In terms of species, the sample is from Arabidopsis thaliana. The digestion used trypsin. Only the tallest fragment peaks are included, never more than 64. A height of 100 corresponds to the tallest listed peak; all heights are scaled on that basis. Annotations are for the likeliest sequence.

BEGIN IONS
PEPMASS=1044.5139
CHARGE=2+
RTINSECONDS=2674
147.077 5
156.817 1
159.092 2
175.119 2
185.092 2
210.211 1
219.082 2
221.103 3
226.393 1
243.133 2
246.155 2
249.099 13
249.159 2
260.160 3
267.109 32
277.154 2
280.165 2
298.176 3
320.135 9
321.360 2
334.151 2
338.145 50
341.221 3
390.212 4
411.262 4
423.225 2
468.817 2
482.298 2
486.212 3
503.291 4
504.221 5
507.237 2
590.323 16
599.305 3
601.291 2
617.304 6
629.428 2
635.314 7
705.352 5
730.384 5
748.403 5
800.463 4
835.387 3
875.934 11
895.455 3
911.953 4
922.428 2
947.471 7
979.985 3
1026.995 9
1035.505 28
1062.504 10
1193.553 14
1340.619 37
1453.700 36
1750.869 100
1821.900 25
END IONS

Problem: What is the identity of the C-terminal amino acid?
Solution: The residue is arginine (R).

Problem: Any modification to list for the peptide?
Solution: No, there is none to report.

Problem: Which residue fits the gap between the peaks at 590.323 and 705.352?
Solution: The observed gap, 115.029, agrees with the residue mass of aspartate (D), 115.027.

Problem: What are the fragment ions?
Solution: 175.119: y1 +R | 246.155: y2 +A | 390.212: y4 +GS | 503.291: y5 +I | 590.323: y6 +S | 705.352: y7 +D | 947.471: y9 +EI | 1062.504: y10 +D | 1193.553: y11 +M | 1340.619: y12 +F | 1453.700: y13 +I | 1750.869: y16 +PSI | 875.934: y16^2 | 1821.900: y17 +A | 979.985: y18^2 +H | 267.109: b2 +EH | 338.145: b3 +A | 635.314: b6 +PSI | 748.403: b7 +I | 895.455: b8 +F | 249.099: b2-H2O | 320.135: b3-H2O | 504.221: b5-H2O | 617.304: b6-H2O | 730.384: b7-H2O | 1035.505: precursor-H2O^2 | 185.092: internal PS | 243.133: internal EI | 280.165: internal PSI-H2O | 298.176: internal PSI | 411.262: internal PSII

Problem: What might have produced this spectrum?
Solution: EHAPSIIFMDEIDSIGSAR
Match confidence: 0.99